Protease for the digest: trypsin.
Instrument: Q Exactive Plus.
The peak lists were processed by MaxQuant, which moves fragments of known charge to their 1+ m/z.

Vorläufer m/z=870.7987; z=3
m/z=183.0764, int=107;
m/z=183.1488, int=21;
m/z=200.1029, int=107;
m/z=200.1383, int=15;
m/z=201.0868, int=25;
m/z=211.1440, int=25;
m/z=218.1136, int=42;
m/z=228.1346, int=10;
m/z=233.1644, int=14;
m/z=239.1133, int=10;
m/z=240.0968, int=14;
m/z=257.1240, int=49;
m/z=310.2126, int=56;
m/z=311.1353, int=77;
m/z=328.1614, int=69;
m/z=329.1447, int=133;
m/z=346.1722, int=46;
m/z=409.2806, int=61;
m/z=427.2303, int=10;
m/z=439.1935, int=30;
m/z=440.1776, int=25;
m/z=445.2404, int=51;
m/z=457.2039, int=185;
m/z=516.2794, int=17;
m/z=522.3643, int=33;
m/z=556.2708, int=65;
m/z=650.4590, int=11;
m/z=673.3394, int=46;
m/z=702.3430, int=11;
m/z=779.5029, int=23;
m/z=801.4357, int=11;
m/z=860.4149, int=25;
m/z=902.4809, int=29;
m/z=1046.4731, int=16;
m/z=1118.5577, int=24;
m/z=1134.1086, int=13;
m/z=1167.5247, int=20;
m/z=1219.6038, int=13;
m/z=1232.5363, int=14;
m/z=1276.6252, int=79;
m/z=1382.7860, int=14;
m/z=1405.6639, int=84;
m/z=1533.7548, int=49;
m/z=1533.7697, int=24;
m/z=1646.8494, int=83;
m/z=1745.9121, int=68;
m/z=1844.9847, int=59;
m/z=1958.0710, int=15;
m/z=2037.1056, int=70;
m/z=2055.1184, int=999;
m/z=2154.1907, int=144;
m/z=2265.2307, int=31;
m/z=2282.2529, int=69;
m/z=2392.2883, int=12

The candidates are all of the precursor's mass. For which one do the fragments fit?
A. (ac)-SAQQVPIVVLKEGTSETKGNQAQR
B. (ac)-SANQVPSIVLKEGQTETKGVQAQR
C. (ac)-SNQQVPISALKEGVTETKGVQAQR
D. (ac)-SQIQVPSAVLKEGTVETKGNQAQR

Choose A, (ac)-SAQQVPIVVLKEGTSETKGNQAQR. b and y ions matched: 19 for A, 1 for B, 0 for C and 3 for D.

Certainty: 0.99
Peak identities: 2055.1184 [y19]; 457.2039 [b4]; 2154.1907 [y20]; 329.1447 [b3]; 200.1029 [int. AQ]; 183.0764 [b2-H2O]; 1405.6639 [y13]; 1646.8494 [y15]; 1276.6252 [y12]; 311.1353 [b3-H2O]; 2037.1056 [y19-H2O]; 2282.2529 [y21]; 328.1614 [int. AQQ]; 1745.9121 [y16]; 556.2708 [b5]; 409.2806 [int. VPIV]; 1844.9847 [y17]; 310.2126 [int. VPI]; 1533.7548 [y14]; 257.1240 [int. QQ]; 673.3394 [y6]; 522.3643 [int. PIVVL]; 2265.2307 [y21-NH3]; 439.1935 [b4-H2O]; 902.4809 [y8]; 440.1776 [b4-NH3]; 201.0868 [b2]; 211.1440 [int. PI]; 1118.5577 [y10]; 183.1488 [int. PI-CO]; 200.1383 [int. QV-CO]; 1958.0710 [y18]; 1219.6038 [y11]; 2392.2883 [y22-H2O]; 650.4590 [int. PIVVLK]; 801.4357 [y7]; 427.2303 [int. AQQV]; 228.1346 [int. QV]